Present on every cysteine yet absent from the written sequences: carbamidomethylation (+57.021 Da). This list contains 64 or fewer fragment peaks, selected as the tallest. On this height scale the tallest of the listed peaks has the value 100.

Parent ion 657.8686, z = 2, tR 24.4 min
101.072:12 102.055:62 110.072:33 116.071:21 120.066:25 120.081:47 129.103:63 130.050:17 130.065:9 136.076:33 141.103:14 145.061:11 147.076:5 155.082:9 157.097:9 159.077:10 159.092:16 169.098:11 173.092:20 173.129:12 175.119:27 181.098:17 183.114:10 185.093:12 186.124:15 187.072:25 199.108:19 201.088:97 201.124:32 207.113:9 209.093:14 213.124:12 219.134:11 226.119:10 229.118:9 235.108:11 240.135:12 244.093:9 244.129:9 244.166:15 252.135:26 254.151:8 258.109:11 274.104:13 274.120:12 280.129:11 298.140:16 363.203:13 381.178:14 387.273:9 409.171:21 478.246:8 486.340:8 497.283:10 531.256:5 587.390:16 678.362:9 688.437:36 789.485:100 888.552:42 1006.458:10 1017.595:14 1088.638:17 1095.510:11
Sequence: EPAEVTTTVLVR
P(correct): 99%
Not ruled out: nothing close
Modified residues: none | Elemental formula: C57H99N15O20 | Monoisotopic mass: 1313.7191 Da | Precursor mass error: +2.7 ppm | Protein: Intercellular adhesion molecule 1 (ICAM1, P05362) | Observed mass: 1313.723 Da
Assignments:
a1 102.055
y1 175.119
a2 199.108
b2-H2O 209.093
b3-H2O 280.129
b3 298.140
y3 387.273
b4-H2O 409.171
y4 486.340
y5 587.390
y6 688.437
y7 789.485
y8 888.552
y9 1017.595
y10 1088.638

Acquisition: Material from Homo sapiens was analysed. Recorded for this sample: strain: EBV-transformed B-lymphoblastoid cell line; material: cells; medium: RPMI with 10% fetal calf serum; extract: HLA-DQ bound peptides, anti-DQ affinity purification and acid elution; method: nano-LC C18, Q Exactive data-dependent acquisition, positive mode. Fragmentation | HCD.